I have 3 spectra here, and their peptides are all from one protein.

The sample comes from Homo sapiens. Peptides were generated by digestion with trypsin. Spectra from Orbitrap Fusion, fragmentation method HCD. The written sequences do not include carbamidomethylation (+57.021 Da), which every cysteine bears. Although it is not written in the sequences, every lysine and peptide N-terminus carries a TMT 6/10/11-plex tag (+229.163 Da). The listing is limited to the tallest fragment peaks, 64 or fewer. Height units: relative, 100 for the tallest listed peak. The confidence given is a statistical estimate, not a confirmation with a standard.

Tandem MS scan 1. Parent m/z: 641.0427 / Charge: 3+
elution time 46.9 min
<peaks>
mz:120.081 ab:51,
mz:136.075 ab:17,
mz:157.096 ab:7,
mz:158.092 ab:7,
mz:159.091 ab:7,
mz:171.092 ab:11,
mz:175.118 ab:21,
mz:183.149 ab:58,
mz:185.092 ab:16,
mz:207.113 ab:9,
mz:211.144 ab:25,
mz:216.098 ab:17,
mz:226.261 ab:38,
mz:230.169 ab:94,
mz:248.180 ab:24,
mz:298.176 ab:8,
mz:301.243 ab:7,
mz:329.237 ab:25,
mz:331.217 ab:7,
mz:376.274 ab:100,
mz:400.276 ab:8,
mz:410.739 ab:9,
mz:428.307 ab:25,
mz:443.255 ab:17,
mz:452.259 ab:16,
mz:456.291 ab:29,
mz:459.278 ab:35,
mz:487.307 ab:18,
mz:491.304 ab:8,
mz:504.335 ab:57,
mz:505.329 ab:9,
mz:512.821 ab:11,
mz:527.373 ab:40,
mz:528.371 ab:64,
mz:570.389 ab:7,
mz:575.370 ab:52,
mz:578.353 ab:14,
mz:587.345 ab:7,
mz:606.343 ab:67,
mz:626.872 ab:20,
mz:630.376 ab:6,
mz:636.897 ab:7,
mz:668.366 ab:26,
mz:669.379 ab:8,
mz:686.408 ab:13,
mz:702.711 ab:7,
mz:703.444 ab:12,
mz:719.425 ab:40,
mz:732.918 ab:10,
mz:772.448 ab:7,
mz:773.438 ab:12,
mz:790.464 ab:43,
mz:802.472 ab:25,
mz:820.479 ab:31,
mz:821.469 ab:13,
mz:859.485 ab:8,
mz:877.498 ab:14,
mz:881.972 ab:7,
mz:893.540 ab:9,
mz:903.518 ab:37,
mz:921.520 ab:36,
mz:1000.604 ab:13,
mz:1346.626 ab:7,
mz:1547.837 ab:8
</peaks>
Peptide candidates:
1. TQFLTTPISQAQK (0.99)
Assignments: 120.081 [imm. F] | 183.149 [int PI-CO] | 211.144 [int PI] | 216.098 [int SQ] | 230.169 [cleaved tag] | 298.176 [int PIS] | 331.217 [b1+] | 376.274 [y1+] | 459.278 [b2+] | 487.307 [y2-NH3+] | 504.335 [y2+] | 575.370 [y3+] | 578.353 [a3+] | 606.343 [b3+] | 686.408 [y4-NH3+] | 719.425 [b4+] | 772.448 [y5-H2O+] | 773.438 [y5-NH3+] | 790.464 [y5+] | 802.472 [b5-H2O+] | 820.479 [b5+] | 903.518 [b6-H2O+] | 921.520 [b6+] | 1000.604 [y7+]

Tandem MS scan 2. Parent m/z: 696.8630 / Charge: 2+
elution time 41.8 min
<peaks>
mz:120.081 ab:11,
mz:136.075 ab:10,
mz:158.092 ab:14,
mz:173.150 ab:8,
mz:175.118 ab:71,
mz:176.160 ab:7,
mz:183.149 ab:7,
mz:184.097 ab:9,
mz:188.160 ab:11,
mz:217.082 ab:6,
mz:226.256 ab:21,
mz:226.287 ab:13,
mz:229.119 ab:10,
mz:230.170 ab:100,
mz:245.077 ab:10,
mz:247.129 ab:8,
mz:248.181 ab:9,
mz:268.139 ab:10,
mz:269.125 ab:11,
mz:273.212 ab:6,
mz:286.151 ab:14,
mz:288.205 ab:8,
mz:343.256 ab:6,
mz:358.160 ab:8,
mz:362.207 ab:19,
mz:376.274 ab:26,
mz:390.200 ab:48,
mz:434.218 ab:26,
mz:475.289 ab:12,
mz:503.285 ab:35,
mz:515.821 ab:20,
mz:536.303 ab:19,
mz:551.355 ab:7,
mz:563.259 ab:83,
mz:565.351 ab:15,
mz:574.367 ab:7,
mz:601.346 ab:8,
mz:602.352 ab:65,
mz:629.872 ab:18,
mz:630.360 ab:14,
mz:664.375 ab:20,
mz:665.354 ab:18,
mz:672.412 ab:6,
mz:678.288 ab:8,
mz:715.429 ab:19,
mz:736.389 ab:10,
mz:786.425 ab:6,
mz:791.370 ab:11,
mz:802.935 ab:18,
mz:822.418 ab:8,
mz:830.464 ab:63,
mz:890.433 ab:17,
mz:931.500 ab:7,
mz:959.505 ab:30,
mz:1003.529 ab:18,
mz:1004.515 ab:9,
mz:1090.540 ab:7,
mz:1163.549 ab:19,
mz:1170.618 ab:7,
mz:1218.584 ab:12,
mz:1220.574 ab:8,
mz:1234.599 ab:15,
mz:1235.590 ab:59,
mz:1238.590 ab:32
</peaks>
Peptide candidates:
1. CLVIDEMQR (0.99)
Assignments: 158.092 [y1-NH3+] | 175.118 [y1+] | 217.082 [int DE-CO] | 229.119 [int ID] | 230.170 [cleaved tag] | 245.077 [int DE] | 286.151 [y2-NH3+] | 358.160 [int IDE] | 362.207 [a1+] | 390.200 [b1+] | 434.218 [y3+] | 475.289 [a2+] | 503.285 [b2+] | 563.259 [y4+] | 602.352 [b3+] | 678.288 [y5+] | 715.429 [b4+] | 791.370 [y6+] | 830.464 [b5+] | 890.433 [y7+] | 959.505 [b6+] | 1003.529 [y8+] | 1090.540 [b7+]

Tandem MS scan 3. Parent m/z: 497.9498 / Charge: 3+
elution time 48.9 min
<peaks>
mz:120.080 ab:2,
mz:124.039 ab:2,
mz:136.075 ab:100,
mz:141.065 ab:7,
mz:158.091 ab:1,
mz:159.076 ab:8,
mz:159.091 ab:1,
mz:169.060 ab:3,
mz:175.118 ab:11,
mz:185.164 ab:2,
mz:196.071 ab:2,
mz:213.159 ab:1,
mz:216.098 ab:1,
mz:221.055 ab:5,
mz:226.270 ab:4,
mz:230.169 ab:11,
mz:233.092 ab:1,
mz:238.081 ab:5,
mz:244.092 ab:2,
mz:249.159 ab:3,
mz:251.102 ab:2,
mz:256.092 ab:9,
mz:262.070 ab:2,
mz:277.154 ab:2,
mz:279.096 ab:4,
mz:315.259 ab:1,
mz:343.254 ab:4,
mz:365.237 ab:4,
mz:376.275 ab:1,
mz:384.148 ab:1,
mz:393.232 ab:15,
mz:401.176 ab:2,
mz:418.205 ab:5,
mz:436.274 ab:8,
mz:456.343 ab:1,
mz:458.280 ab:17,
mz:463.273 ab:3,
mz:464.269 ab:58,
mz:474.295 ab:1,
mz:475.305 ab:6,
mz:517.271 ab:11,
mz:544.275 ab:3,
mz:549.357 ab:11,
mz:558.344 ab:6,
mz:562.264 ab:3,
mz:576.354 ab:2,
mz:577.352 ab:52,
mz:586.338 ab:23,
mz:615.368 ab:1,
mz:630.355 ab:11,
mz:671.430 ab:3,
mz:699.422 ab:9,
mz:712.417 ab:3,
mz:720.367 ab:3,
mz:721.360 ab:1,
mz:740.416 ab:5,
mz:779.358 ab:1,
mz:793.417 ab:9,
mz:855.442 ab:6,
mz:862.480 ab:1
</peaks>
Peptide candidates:
1. LDQIYLVNER (0.99)
Assignments: 136.075 [imm. Y] | 158.091 [y1-NH3+] | 175.118 [y1+] | 185.164 [int LV-CO] | 213.159 [int LV] | 216.098 [int DQ-CO] | 230.169 [cleaved tag] | 244.092 [int DQ] | 249.159 [int IY-CO] | 277.154 [int IY] | 315.259 [a1+] | 343.254 [b1+] | 401.176 [y3-NH3+] | 418.205 [y3+] | 458.280 [b2+] | 517.271 [y4+] | 558.344 [a3+] | 586.338 [b3+] | 630.355 [y5+] | 671.430 [a4+] | 699.422 [b4+] | 793.417 [y6+] | 862.480 [b5+]

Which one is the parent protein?
E1A-binding protein p400 (EP400, Q96L91).